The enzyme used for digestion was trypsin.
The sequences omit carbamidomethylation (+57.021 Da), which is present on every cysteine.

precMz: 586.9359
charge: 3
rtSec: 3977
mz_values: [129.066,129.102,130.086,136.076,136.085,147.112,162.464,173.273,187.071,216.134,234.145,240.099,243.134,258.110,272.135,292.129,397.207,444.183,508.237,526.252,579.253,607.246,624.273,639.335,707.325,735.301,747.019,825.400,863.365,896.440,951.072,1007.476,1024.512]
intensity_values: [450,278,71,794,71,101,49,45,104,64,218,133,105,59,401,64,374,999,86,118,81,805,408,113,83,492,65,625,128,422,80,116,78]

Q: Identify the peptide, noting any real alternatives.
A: RN(deam)GDYQQAGEIEYSK (98%)

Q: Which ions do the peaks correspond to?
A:
- 147.11: y1
- 234.15: y2
- 397.21: y3
- 526.25: y4
- 639.34: y5
- 825.40: y7
- 896.44: y8
- 272.14: b2
- 444.18: b4
- 607.25: b5
- 735.30: b6
- 863.37: b7
- 129.10: y1-H2O
- 130.09: y1-NH3
- 216.13: y2-H2O
- 508.24: y4-H2O
- 1007.48: y9-NH3
- 579.25: a5
- 129.07: internal-AG
- 187.07: internal-GE
- 240.10: internal-AGE-H2O
- 243.13: internal-EI
- 258.11: internal-AGE
- 292.13: internal-YQ
- 136.08: immonium Y

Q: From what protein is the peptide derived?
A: Chaperone protein ClpB (clpB, P71404, Helicobacter pylori), residues 488 to 502.

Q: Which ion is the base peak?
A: mz=444.183; ion=b4; description=the first 4 residues (RNGD), charge 1+